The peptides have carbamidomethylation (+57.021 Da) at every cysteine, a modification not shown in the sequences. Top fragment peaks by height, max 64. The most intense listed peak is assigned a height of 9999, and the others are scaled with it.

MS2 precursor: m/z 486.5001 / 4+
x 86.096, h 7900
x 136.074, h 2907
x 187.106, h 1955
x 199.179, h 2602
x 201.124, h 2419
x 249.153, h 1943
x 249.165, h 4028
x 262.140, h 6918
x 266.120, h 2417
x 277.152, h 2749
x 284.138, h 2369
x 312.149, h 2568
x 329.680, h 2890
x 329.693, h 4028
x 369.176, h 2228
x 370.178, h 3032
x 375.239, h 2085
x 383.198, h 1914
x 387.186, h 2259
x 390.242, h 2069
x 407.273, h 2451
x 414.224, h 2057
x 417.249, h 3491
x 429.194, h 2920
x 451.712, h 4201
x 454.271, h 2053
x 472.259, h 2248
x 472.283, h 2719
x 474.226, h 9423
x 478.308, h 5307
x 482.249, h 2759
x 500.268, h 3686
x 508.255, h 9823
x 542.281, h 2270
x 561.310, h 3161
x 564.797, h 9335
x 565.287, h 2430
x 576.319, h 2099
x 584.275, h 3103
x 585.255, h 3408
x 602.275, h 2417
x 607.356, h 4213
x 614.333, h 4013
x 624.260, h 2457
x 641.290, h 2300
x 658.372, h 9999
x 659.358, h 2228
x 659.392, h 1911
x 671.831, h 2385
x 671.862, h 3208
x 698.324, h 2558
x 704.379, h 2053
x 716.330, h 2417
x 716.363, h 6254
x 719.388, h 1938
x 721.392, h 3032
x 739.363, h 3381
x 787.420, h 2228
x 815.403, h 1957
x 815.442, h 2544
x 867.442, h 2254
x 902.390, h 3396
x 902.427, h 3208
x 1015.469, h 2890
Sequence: VTEGLTDVILYHQPDDK, 99%
Molecular formula: C86H135N21O30
Error: +1.5 ppm
Bond coverage: 12 of 16
Residues whose order the peaks leave open: V1-T2, E3-G4, P14-D15, D16-K17
Marked peaks:
y8++	508.26
y4	474.23
y9++	564.80
imm L/I	86.10
y2	262.14
y7++	451.71
y10++	614.33
b5	500.27
y5-NH3	585.26
y7	902.39
y5-H2O	584.28
y6++	370.18
imm Y	136.07
y8	1015.47
p-NH3++++	482.25
b7-H2O	698.32
b2	201.12
y5	602.28
y11++	671.83
b4	387.19
b4-H2O	369.18
a8	787.42
int ILY	390.24
b8	815.40

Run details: The sample originates from Homo sapiens. Shotgun proteome profiling of a human induced pluripotent stem cell line using a long monolithic silica C18 column without prefractionation. Replicate injections were measured to build a protein database; no experimental comparison is designed. Sample details: material: induced pluripotent stem cells; strain: 32R1-P32. Digestion was done with trypsin. Analysis was carried out on TripleTOF 5600.